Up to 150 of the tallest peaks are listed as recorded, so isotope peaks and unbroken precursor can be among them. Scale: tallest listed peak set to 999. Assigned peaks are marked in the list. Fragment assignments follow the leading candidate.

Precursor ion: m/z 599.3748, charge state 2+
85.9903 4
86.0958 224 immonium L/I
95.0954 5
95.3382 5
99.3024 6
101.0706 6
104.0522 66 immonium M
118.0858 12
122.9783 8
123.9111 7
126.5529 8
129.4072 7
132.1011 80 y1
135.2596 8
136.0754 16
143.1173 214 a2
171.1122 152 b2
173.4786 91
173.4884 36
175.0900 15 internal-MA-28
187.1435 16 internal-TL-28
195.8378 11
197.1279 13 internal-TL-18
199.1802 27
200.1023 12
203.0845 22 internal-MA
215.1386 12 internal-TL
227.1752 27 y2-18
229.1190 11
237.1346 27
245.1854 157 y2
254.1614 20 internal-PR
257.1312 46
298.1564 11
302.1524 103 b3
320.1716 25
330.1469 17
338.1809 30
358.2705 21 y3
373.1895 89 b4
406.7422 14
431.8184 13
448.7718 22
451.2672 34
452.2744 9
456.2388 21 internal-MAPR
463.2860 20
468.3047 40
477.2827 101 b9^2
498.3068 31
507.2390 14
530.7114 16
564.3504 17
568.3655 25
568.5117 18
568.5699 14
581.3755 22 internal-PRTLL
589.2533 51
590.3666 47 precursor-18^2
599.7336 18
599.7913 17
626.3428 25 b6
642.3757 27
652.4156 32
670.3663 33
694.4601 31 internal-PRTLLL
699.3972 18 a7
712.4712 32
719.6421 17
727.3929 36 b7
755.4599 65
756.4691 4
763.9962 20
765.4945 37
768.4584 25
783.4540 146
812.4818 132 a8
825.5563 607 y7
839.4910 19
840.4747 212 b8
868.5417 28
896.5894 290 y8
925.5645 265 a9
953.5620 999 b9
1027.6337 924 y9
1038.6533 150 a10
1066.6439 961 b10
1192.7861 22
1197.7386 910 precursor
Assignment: AVMAPRTLLLL (very high, 99%)
Mods: none
Chemical formula: C55H100N14O13S
Precursor mass error: +3.0 ppm
Backbone bonds with an ion: 8 of 10
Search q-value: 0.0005
Protein match: HLA class I histocompatibility antigen, A alpha chain (HLA-A, P04439)
Residues: 2-12
Taxon: Homo sapiens

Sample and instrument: This one is from Homo sapiens. Undigested sample; no protease applied. Note that the instrument was Orbitrap Fusion.